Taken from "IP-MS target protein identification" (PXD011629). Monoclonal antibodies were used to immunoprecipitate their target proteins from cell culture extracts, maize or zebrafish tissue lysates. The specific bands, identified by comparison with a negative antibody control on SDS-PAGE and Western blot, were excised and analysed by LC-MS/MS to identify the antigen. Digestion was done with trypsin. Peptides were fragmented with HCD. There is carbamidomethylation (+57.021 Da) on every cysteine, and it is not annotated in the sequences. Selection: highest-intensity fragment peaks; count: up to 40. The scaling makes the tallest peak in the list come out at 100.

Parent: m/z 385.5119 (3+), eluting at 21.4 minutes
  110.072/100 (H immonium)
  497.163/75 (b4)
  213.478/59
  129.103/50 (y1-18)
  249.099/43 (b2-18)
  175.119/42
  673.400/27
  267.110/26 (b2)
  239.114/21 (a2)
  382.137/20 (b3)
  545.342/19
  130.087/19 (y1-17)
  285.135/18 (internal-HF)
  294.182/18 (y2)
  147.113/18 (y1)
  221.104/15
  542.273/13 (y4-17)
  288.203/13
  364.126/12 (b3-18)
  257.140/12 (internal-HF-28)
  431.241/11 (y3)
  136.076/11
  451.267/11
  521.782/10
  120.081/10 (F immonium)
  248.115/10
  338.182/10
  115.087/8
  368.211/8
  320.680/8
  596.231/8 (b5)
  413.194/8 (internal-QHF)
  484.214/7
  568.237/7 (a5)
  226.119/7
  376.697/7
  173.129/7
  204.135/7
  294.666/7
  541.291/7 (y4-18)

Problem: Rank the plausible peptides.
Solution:
1. HEDDVQHFK (confident, 99%)

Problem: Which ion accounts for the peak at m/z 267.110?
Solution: What appears at m/z 267.110 is b2, namely the first 2 residues (HE), charge 1+.

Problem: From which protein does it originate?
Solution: GRB2-related adapter protein 2 (GRAP2, O75791, Homo sapiens), residues 98 to 106.

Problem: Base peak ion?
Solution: m/z 110.072 is labelled H immonium, which refers to the immonium ion of histidine.

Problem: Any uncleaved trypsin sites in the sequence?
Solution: None.